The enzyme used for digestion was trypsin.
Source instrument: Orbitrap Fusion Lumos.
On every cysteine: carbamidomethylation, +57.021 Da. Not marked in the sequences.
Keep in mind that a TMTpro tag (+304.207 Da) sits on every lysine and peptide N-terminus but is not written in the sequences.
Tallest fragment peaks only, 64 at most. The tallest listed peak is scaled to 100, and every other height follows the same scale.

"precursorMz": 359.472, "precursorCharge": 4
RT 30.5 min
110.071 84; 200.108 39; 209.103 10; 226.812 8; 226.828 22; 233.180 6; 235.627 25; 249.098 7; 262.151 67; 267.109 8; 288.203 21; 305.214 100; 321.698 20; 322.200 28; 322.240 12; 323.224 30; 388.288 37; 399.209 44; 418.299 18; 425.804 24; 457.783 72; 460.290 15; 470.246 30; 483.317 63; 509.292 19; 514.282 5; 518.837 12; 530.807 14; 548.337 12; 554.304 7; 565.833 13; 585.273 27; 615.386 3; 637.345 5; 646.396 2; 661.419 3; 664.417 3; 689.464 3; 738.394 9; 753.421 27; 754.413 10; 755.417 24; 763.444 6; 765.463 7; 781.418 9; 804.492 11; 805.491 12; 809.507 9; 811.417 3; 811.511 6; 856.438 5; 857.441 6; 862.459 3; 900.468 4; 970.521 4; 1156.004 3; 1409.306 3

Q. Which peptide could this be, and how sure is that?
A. IKDAHSR (near certain)

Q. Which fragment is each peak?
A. 110.071 [imm H], 200.108 [y3 2+], 209.103 [int AH], 235.627 [y4 2+], 262.151 [y2], 305.214 [tag ion], 399.209 [y3], 418.299 [b1], 425.804 [b2 2+], 470.246 [y4], 483.317 [b3 2+], 509.292 [y6 2+], 518.837 [b4 2+], 548.337 [int KD], 585.273 [y5]